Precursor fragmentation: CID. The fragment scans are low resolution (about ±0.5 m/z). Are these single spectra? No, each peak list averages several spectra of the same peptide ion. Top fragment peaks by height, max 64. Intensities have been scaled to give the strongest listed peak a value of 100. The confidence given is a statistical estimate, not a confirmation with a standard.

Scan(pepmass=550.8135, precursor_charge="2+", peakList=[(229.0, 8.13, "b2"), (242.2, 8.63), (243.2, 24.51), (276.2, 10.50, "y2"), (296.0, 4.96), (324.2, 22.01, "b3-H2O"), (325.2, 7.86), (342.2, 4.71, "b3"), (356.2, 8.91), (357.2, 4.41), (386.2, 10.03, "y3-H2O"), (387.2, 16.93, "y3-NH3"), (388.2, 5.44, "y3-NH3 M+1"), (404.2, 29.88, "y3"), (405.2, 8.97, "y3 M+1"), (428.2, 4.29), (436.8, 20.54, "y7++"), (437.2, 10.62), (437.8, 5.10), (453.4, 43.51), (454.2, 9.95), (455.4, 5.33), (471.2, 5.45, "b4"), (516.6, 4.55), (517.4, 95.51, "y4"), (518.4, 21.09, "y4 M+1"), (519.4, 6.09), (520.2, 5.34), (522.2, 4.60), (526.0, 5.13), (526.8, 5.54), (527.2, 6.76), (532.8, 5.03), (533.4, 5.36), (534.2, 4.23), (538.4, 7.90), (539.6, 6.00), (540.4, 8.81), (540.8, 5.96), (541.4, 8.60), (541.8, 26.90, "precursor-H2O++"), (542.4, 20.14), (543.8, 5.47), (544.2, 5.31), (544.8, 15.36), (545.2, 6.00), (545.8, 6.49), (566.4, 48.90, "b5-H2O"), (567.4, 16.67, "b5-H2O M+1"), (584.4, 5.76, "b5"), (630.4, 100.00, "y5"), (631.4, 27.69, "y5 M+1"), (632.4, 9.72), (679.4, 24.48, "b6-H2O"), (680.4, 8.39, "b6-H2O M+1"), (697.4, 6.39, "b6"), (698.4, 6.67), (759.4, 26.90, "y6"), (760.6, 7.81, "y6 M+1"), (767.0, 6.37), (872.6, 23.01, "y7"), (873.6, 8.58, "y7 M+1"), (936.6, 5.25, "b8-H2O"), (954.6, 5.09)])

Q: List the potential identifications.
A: EVLEILQEK (99%)

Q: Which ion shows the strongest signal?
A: What appears at m/z 630.4 is y5, namely the last 5 residues (ILQEK), charge 1+.

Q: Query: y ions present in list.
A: y2, y3, y4, y5, y6 and y7.

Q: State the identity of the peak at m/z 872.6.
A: Assignment for m/z 872.6: y7, i.e. the last 7 residues (LEILQEK), charge 1+.

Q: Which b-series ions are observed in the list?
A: b2, b3, b4, b5 and b6.